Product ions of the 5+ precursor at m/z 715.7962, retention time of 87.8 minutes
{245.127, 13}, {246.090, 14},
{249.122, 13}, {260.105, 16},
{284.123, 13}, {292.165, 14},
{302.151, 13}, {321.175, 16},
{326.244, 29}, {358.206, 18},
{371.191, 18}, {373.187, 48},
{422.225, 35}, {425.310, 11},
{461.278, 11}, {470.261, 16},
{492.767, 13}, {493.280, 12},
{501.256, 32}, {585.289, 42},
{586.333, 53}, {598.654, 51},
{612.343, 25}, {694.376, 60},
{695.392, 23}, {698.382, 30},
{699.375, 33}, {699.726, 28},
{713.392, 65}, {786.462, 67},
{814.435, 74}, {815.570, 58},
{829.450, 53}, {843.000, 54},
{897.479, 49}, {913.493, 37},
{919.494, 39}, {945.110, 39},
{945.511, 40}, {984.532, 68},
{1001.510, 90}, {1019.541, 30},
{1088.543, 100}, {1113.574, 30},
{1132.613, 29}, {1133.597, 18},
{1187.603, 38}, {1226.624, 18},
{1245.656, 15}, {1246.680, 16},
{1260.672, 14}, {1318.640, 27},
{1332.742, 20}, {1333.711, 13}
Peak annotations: 1088.543 y9 | 1001.510 y8 | 786.462 b14^2+ | 843.000 b15^2+ | 373.187 internal PFQ | 945.511 b25^3+ | 1187.603 y10 | 501.256 y8^2+ | 326.244 b3 | 1132.613 y19^2+ | 1318.640 y11 | 612.343 y5 | 371.191 y6^2+ | 302.151 y7^3+ | 425.310 b4
Leading candidate: LVLVKPLGDRGYLFLLSPFQMVSPYEHQTVK
ID confidence: 90%
Formula: C169H264N40O43S | Mass error: +0.7 ppm | Explained intensity: 34% | Cleavages seen: 12 of 30 | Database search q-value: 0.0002 | Species: Mus musculus

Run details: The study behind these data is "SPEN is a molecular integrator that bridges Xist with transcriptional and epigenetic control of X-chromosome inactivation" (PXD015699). The sample originates from Mus musculus. The sample: material: nuclear extract; extract: GFP-trap immunoprecipitate. Peptides were produced with trypsin as the protease. Run on Q Exactive HF-X, fragmented with HCD.